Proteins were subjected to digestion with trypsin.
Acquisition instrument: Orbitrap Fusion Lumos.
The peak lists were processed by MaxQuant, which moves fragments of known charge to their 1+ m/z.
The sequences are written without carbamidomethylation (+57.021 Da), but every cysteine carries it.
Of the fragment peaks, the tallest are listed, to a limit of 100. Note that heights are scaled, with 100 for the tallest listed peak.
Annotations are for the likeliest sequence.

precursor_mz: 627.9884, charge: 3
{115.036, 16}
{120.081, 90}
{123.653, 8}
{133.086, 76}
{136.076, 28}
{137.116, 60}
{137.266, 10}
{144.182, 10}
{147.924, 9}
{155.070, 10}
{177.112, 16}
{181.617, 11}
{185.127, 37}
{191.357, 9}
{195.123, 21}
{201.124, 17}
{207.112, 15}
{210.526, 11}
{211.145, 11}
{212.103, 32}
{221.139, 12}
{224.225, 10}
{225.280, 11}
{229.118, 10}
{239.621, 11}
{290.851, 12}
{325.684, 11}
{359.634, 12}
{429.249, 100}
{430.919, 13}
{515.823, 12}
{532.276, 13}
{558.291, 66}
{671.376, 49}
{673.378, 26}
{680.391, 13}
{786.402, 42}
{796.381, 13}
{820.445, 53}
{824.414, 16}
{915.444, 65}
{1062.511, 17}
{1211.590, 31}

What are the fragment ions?
185.127 -> y1, 429.249 -> y3, 558.291 -> y4, 671.376 -> y5, 786.402 -> y6, 915.444 -> y7, 1062.511 -> y8, 673.378 -> b6, 820.445 -> b7, 1211.590 -> b10, 201.124 -> DL-28 internal, 211.145 -> IP internal, 212.103 -> PN internal, 229.118 -> DL internal, 120.081 -> immonium F

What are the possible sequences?
K(+8.01)IPNPDFFEDLEPFR(+10.01)
Chance of being right: 0.99

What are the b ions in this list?
b6, b7 and b10.

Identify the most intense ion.
The peak at m/z 429.249 comes from y3, that is, the last 3 residues (PFR), charge 1+.

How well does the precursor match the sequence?
With a calculated m/z of 627.9882, the error comes to +0.3 ppm.